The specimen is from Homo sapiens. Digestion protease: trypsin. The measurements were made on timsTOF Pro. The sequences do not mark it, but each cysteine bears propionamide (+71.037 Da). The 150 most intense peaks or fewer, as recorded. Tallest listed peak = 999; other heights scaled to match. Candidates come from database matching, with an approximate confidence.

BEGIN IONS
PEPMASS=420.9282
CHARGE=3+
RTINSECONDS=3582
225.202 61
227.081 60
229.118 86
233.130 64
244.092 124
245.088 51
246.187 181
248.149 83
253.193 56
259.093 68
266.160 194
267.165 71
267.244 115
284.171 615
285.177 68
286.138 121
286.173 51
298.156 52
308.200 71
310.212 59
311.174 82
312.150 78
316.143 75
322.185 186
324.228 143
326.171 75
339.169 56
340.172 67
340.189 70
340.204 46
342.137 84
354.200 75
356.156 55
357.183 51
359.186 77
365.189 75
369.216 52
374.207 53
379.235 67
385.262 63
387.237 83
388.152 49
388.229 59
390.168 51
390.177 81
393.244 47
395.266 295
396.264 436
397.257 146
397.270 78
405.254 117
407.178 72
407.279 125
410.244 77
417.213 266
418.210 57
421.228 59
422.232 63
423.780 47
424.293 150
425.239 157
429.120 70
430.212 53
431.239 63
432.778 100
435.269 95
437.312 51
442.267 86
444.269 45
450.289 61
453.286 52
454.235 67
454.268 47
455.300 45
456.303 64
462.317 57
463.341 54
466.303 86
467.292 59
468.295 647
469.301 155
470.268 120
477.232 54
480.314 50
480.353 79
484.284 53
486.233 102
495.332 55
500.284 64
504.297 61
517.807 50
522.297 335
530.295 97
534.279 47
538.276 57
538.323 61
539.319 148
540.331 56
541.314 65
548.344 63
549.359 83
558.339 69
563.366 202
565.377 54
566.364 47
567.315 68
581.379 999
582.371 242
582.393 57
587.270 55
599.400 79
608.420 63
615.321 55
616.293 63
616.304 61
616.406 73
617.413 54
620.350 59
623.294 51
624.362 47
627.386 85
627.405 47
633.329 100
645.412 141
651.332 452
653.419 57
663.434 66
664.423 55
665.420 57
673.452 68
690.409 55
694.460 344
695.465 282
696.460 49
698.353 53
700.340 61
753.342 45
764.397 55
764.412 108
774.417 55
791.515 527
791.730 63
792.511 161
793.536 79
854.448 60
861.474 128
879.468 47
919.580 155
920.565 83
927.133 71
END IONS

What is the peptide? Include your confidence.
{"LLDGAPLIAIHK": "99%"}

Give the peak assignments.
internal DGA (244.092); y2-H2O (266.160); y2-H2O isotope (267.165); y2 (284.171); y2 isotope (285.177); internal LDG (286.138); internal PLI (324.228); internal APLI (395.266); y7²⁺ (396.264); y3 (397.257); a5 (442.267); y4 (468.295); y4 isotope (469.301); b5 (470.268); y10²⁺ (517.807); a6 (539.319); b6 (567.315); y5 (581.379); internal PLIAIH (645.412); y6 (694.460); y6 isotope (695.465); y7 (791.515); y9 (919.580)